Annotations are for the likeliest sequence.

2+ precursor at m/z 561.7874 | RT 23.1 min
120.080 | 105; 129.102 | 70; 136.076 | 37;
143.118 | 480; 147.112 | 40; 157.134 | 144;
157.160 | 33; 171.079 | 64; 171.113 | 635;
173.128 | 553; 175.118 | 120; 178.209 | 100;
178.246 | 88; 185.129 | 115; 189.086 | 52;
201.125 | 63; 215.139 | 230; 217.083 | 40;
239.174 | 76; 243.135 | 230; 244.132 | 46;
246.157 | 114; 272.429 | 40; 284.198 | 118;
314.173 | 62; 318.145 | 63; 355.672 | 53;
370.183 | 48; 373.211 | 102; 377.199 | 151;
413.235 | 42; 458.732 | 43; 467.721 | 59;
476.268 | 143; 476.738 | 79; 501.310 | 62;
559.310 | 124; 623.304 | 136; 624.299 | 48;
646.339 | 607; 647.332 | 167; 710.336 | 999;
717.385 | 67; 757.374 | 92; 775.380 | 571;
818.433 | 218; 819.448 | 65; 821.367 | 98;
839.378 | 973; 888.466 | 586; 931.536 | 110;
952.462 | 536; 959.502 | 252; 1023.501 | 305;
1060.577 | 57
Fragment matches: 175.118: y(1), 246.157: y(2), 377.199: y(3), 476.268: y(4), 623.304: y(5), 710.336: y(6), 355.672: y(6)^2, 839.378: y(7), 952.462: y(8), 476.738: y(8)^2, 1023.501: y(9), 171.113: b(2), 284.198: b(3), 646.339: y(6)-64, 775.380: y(7)-64, 821.367: y(7)-18, 888.466: y(8)-64, 959.502: y(9)-64, 143.118: a(2), 157.134: int(AL-28), 185.129: int(AL), 189.086: int(ES-28), 215.139: int(LE-28), 217.083: int(ES), 243.135: int(LE), 314.173: int(ALE)
Interpretation: VALESM(ox)VMAR (confident)
Modified residues: oxidation on M6
Calculated mass: 1121.5573 Da
Share of listed intensity explained: 74%
Bonds covered: 9 of 9
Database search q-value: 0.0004

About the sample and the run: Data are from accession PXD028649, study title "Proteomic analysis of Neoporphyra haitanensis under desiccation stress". The sample derives from Pyropia haitanensis. Freeze-dried thalli lysed in SDT buffer, acetone-precipitated, trypsin-digested, desalted; peptides fractionated and analysed by nano-LC (Easy-nLC 1200, PepMap C18) MS/MS on an Orbitrap Fusion Lumos; label-free quantification. Conditions of this sample: material: thalli; treatment: hydrated (control). Proteins were cut into peptides with trypsin. Instrument: Orbitrap Fusion Lumos (fragmentation by HCD).